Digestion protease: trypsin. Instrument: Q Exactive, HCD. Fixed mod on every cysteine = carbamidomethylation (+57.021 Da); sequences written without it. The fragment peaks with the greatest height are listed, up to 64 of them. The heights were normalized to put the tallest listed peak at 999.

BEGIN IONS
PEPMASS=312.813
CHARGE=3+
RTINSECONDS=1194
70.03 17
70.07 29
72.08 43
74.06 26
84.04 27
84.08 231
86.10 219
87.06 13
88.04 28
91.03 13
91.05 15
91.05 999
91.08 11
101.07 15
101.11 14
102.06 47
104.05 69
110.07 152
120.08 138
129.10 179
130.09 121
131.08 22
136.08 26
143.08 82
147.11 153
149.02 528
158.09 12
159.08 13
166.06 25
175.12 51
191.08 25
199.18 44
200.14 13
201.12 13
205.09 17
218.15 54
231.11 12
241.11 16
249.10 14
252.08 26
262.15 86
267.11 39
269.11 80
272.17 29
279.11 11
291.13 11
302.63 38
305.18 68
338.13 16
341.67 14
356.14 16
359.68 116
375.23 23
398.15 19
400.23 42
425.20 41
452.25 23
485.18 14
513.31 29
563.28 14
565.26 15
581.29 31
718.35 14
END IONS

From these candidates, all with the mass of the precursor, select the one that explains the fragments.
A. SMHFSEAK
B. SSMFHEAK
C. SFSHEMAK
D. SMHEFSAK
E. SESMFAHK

SMHEFSAK (D).

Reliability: 99%
Peak identities: y1 at 147.11; y1++ at 74.06; y2 at 218.15; y3 at 305.18; y4 at 452.25; y5 at 581.29; y6 at 718.35; y6++ at 359.68; y7++ at 425.20; b3 at 356.14; b4 at 485.18; y1-H2O at 129.10; y1-NH3 at 130.09; y2-H2O at 200.14; y2-NH3 at 201.12; y5-H2O at 563.28; b3-H2O at 338.13; a2 at 191.08; internal MHE at 398.15; immonium E-H2O at 84.04; immonium K-NH3 at 84.08; immonium K at 101.11; immonium E at 102.06; immonium M at 104.05; immonium H at 110.07; immonium F at 120.08